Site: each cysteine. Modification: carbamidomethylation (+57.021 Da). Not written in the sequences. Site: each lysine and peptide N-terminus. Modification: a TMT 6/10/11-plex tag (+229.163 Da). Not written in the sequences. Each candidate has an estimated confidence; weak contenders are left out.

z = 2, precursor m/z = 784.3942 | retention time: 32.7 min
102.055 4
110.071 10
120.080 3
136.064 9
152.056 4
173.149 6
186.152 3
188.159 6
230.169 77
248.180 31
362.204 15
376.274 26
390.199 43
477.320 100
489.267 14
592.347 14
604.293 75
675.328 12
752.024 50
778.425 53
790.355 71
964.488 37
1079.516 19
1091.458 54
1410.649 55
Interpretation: CVDADWDTK
Confidence: high
Formula: C62[13C]8H108N14[15N]2O22S; Share of listed intensity explained: 77%; Protein: Eukaryotic translation initiation factor 3 subunit I (EIF3I, Q13347); Protein positions: 57-65; Organism: Homo sapiens; Measured neutral mass: 1566.774 Da; Termini: one end was not made by the enzyme
Assigned peaks: 230.169 is intact tag, 362.204 is a1, 376.274 is y1, 390.199 is b1, 477.320 is y2, 489.267 is b2, 592.347 is y3, 604.293 is b3, 675.328 is b4, 778.425 is y4, 790.355 is b5, 964.488 is y6, 1079.516 is y7, 1091.458 is b7

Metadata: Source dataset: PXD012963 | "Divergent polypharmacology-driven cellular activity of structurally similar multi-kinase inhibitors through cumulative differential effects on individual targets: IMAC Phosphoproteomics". The origin of the sample is Homo sapiens. Conditions of this sample: strain: NCI-H1155; material: cells; health: lung cancer cell line; dose: 1 µM; time: 3 h; extract: IMAC phosphopeptide enrichment; tmt channels: DMSO vehicle, foretinib, cabozantinib (duplicates each). Enzyme: trypsin. Mass spectrometer used: Q Exactive.